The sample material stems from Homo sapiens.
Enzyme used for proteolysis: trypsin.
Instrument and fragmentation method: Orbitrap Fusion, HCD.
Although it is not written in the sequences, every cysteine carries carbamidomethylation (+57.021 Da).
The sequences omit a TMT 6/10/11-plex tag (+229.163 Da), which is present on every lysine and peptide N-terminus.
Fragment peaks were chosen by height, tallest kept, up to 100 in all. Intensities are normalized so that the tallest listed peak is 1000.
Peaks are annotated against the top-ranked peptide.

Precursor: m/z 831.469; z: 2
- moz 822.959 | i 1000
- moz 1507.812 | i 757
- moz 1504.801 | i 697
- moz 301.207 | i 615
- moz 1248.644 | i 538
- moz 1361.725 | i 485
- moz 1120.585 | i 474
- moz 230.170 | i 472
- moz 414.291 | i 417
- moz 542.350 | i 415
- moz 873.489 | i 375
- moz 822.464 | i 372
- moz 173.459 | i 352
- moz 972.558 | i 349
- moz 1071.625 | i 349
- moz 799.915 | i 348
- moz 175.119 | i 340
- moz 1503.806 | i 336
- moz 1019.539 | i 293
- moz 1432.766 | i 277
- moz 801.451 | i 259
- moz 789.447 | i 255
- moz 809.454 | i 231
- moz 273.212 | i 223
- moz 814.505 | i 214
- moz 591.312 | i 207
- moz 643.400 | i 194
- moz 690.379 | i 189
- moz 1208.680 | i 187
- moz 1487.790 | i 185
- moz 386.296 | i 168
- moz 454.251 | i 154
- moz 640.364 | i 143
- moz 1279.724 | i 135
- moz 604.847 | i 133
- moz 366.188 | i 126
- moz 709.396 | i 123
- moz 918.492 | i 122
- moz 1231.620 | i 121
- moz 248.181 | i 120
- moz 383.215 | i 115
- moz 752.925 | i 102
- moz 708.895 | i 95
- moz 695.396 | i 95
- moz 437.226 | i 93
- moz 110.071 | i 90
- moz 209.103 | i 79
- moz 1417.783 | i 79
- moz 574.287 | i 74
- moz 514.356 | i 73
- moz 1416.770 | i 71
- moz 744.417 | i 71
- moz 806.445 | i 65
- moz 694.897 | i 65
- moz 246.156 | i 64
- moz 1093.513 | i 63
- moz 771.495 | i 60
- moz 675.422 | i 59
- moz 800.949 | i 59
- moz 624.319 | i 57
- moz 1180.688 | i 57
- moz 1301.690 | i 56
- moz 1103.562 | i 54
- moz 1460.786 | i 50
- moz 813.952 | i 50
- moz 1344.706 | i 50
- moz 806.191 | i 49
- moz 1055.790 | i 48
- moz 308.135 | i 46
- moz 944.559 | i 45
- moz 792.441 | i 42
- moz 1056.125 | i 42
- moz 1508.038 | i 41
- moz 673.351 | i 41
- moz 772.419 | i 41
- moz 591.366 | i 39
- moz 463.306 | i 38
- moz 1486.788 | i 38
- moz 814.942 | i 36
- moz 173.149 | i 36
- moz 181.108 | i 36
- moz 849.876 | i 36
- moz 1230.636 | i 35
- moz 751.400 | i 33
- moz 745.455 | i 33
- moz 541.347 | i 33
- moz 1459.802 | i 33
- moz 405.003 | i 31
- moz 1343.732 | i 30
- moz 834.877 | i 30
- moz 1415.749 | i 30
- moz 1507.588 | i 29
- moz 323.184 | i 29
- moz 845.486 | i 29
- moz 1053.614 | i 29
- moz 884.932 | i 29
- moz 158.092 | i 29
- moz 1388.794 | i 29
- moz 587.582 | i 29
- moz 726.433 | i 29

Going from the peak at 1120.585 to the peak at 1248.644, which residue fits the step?
The residue mass of glutamine (Q) is 128.059, which matches the gap of 128.059.

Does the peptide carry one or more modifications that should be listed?
The answer is no.

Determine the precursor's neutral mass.
1660.923 Da, found by subtracting 1.00728 from the m/z and multiplying the difference by 2.

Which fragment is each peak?
m/z 110.071: imm(H)
m/z 158.092: y1-NH3
m/z 175.119: y1
m/z 181.108: internal HA-CO
m/z 209.103: internal HA
m/z 230.170: tag ion
m/z 246.156: y2
m/z 273.212: a1
m/z 301.207: b1
m/z 366.188: y3-NH3
m/z 383.215: y3
m/z 386.296: a2
m/z 414.291: b2
m/z 437.226: y4-NH3
m/z 454.251: y4
m/z 514.356: a3
m/z 542.350: b3
m/z 574.287: y5-NH3
m/z 591.312: y5
m/z 604.847: b9 2+
m/z 640.364: b10 2+
m/z 643.400: b4
m/z 673.351: y6-NH3
m/z 690.379: y6
m/z 708.895: b11 2+
m/z 709.396: b11 2+ isotope
m/z 726.433: b5-H2O
m/z 744.417: b12 2+
m/z 772.419: y7-NH3
m/z 789.447: y7
m/z 822.464: precursor-H2O 2+
m/z 822.959: precursor-NH3 2+
m/z 873.489: b6
m/z 918.492: y8
m/z 944.559: a7
m/z 972.558: b7
m/z 1019.539: y9
m/z 1053.614: b8-H2O
m/z 1071.625: b8
m/z 1103.562: y10-NH3
m/z 1120.585: y10
m/z 1180.688: a9
m/z 1208.680: b9
m/z 1230.636: y11-H2O
m/z 1231.620: y11-NH3
m/z 1248.644: y11
m/z 1279.724: b10
m/z 1344.706: y12-NH3
m/z 1361.725: y12
m/z 1416.770: b11
m/z 1417.783: b11 isotope

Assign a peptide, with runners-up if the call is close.
1) ALQTTEVVHAHAR 99%

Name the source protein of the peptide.
Tektin-like protein 1 (TEKTL1, Q8IYK2), residues 119 to 131.

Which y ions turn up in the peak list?
y1, y2, y3, y4, y5, y6, y7, y8, y9, y10, y11 and y12.

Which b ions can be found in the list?
b1, b2, b3, b4, b6, b7, b8, b9, b10, b11 and b12.